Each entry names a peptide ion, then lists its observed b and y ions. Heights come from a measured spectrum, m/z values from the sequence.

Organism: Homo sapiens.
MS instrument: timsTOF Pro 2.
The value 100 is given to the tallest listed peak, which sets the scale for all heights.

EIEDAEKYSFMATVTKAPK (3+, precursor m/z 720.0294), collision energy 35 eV
(893.956, 100%) "y16 2+", (408.253, 93%) "y8 2+", (643.414, 90%) "y6", (744.461, 58%) "y7", (244.166, 57%) "y2",
(372.177, 51%) "b3", (443.298, 48%) "y4", (687.283, 47%) "b6", (946.539, 46%) "y9", (815.499, 43%) "y8",
(315.203, 39%) "y3", (606.775, 37%) "b10 2+", (372.734, 30%) "y7 2+", (544.345, 27%) "y5", (547.307, 25%) "y10 2+",
(736.403, 25%) "y13 2+", (243.134, 23%) "b2", (958.477, 21%) "y17 2+", (1180.639, 20%) "y11", (672.355, 10%) "y12 2+",
(1065.474, 10%) "b9", (1093.607, 10%) "y10", (1343.703, 10%) "y12", (978.441, 9%) "b8", (1212.542, 9%) "b10"

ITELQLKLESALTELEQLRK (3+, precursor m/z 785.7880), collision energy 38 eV
(344.182, 100%) "b3", (1121.636, 59%) "y19 2+", (698.408, 50%) "b6", (1155.662, 50%) "b10", (1071.112, 48%) "y18 2+",
(508.790, 42%) "y8 2+", (565.332, 41%) "y9 2+", (673.399, 36%) "y5", (585.324, 31%) "b5", (786.483, 27%) "y6",
(1016.573, 23%) "y8", (826.503, 12%) "b7", (613.853, 11%) "b11 2+"

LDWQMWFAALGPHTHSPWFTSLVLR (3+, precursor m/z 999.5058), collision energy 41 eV
(924.499, 100%) "y16 2+", (543.256, 79%) "b4", (1069.071, 72%) "y19 2+", (867.957, 64%) "y15 2+", (1227.631, 64%) "y21 2+",
(674.297, 52%) "b5", (960.018, 50%) "y17 2+", (1162.110, 42%) "y20 2+", (860.376, 41%) "b6", (1291.660, 41%) "y22 2+",
(995.536, 40%) "y18 2+", (1078.481, 39%) "b8", (1118.636, 39%) "y9", (790.920, 37%) "y13 2+", (1007.444, 32%) "b7",
(559.821, 26%) "y9 2+", (839.447, 26%) "y14 2+", (1384.700, 26%) "y23 2+", (587.388, 24%) "y5", (1205.565, 23%) "b20 2+",
(939.941, 21%) "b16 2+", (722.391, 20%) "y12 2+", (1149.519, 20%) "b9", (1205.668, 18%) "y10", (1319.624, 12%) "b11",
(415.198, 10%) "b3", (1580.833, 10%) "y13", (671.867, 9%) "y11 2+", (1262.603, 9%) "b10", (1442.213, 9%) "y24 2+"

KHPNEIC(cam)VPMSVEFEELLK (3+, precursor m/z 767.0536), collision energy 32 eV
(489.745, 100%) "b8 2+", (978.483, 92%) "b8", (661.339, 87%) "y11 2+", (696.842, 59%) "b12 2+", (502.324, 46%) "y4",
(538.271, 44%) "b9 2+", (440.211, 39%) "b7 2+", (778.435, 34%) "y6", (907.477, 34%) "y7", (1077.024, 34%) "b18 2+",
(1093.578, 32%) "y9", (454.242, 31%) "y7 2+", (260.197, 29%) "y2", (1580.770, 29%) "y13", (603.792, 28%) "b10 2+",
(761.363, 28%) "b13 2+", (647.308, 25%) "b11 2+", (1321.671, 23%) "y11", (503.776, 22%) "y8 2+", (879.414, 18%) "b7",
(899.419, 16%) "b15 2+", (1293.608, 16%) "b11", (719.383, 15%) "b6", (1206.576, 15%) "b10", (1006.546, 15%) "y8",
(266.161, 14%) "b2", (477.257, 14%) "b4", (710.873, 14%) "y12 2+", (373.281, 13%) "y3", (1224.618, 12%) "y10",
(606.299, 6%) "b5", (631.366, 6%) "y5", (1017.500, 6%) "y17 2+"

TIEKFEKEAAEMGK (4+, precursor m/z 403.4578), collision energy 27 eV
(535.254, 100%) "y5", (606.292, 83%) "y6", (863.429, 52%) "y8", (335.175, 22%) "y3", (464.217, 22%) "y4"

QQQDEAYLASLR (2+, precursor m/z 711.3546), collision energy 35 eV
(559.356, 100%) "y5", (722.420, 63%) "y6", (793.457, 45%) "y7", (1165.585, 40%) "y10", (446.272, 35%) "y4",
(922.499, 35%) "y8", (1037.526, 20%) "y9"

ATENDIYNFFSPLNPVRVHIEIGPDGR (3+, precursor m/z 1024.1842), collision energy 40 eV
(1164.592, 100%) "b20 2+", (1132.600, 80%) "y20 2+", (644.289, 77%) "b6", (1039.521, 73%) "b18 2+", (884.995, 70%) "y16 2+",
(1075.579, 68%) "y19 2+", (531.205, 61%) "b5", (722.905, 57%) "y13 2+", (1512.701, 53%) "b13", (743.368, 35%) "y7",
(1002.045, 32%) "y18 2+", (1385.209, 32%) "y24 2+", (779.926, 31%) "y14 2+", (1214.132, 30%) "y21 2+", (1328.188, 30%) "y23 2+",
(614.326, 27%) "y6", (674.378, 16%) "y12 2+", (928.510, 16%) "y17 2+", (1215.532, 16%) "b10", (232.140, 15%) "y2",
(1302.564, 15%) "b11", (501.242, 14%) "y5", (807.352, 14%) "b7", (993.511, 14%) "y9"

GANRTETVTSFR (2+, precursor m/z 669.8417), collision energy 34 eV
(409.219, 100%) "y3", (510.267, 96%) "y4", (399.210, 94%) "b4", (500.258, 78%) "b5", (940.473, 49%) "y8",
(829.416, 47%) "b8", (629.300, 43%) "b6", (730.348, 43%) "b7", (609.336, 39%) "y5", (839.426, 24%) "y7",
(1164.564, 24%) "b11", (710.383, 22%) "y6", (930.464, 22%) "b9"

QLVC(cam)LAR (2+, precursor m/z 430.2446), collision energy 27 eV
(359.240, 100%) "y3", (519.271, 81%) "y4", (618.339, 75%) "y5", (614.333, 54%) "b5", (731.423, 47%) "y6",
(685.370, 33%) "b6"

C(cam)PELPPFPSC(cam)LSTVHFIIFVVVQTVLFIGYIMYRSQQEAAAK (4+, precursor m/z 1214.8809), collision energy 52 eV
(500.217, 100%) "b4", (258.091, 66%) "b2", (387.133, 37%) "b3", (1636.389, 36%) "y28 2+", (1095.075, 18%) "y19 2+"

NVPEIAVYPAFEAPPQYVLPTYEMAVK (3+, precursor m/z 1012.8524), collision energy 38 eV
(818.426, 100%) "y14 2+", (624.335, 75%) "b6", (1076.045, 50%) "y19 2+", (886.467, 49%) "b8", (918.466, 42%) "y16 2+",
(723.404, 41%) "b7", (938.465, 39%) "y8", (1157.577, 23%) "y20 2+", (1313.681, 22%) "y11", (1401.705, 11%) "b13",
(448.259, 10%) "y4", (1330.668, 10%) "b12"